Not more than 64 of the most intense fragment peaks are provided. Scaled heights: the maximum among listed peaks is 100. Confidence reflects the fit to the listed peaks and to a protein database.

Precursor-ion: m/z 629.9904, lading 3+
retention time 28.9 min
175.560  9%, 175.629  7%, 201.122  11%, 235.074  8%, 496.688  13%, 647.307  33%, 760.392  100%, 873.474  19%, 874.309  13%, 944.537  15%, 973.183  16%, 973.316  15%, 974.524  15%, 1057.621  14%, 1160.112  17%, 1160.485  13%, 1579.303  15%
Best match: M[+15.9949]SNPIQLNTILNTQER
Confidence in the match: high
Source protein: Clathrin heavy chain (SS50377_14164, V6LQ88)
Species: Spironucleus salmonicida
Precursor neutral mass: 1886.949 Da
Explained peaks: {"b2": 235.074, "y5": 647.307, "y6": 760.392, "y7": 873.474, "y8": 974.524}

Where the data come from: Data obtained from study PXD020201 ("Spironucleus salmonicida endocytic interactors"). Source organism: Spironucleus salmonicida. The sample: extract: native anti-HA co-immunoprecipitation eluate. Digest: trypsin. Acquisition instrument: Orbitrap Fusion Lumos.